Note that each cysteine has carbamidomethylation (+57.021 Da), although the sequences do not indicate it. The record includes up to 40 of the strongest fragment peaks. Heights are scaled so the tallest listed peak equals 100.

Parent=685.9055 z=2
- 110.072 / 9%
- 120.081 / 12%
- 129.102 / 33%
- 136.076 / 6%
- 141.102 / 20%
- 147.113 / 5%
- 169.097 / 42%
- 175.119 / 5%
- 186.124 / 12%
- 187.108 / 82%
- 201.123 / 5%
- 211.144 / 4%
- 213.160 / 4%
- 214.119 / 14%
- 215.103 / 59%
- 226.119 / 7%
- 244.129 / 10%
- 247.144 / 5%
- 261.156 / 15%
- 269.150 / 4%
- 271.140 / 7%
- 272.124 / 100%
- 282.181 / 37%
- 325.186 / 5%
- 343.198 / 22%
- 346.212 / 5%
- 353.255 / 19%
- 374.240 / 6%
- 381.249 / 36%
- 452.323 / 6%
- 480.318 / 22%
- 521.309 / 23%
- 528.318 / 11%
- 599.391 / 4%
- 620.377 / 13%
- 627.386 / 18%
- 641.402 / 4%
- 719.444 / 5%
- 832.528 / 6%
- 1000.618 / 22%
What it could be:
1. N[Deamidated]VGVPALVVFLNK (confident, 98%)
Matched intensity: 81%; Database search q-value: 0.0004; From protein: Elongation factor Tu (tuf, P64028); Residues: 125-137; Measured neutral mass: 1369.796 Da; Stretches of unproven order: N1-V2, P5-A6
What each peak is:
- immonium F, 120.081
- y1-H2O, 129.102
- internal PA-CO, 141.102
- y1, 147.113
- internal PA, 169.097
- a2, 187.108
- internal LV, 213.160
- b2, 215.103
- a3, 244.129
- internal VF, 247.144
- y2, 261.156
- b3, 272.124
- internal PAL, 282.181
- internal GVPA, 325.186
- internal VVF, 346.212
- y3, 374.240
- internal VPAL, 381.249
- internal PALVV, 480.318
- y4, 521.309
- y5, 620.377
- internal PALVVF, 627.386
- y6, 719.444
- y7, 832.528
- y9, 1000.618

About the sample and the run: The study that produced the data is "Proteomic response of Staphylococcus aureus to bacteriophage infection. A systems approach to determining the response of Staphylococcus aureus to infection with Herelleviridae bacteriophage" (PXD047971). The analysed material came from Staphylococcus aureus. Sample conditions: strain: SA191REV (sequence type 239); material: cells; medium: LB. The proteins had been digested by trypsin. Spectra were acquired on Q Exactive HF.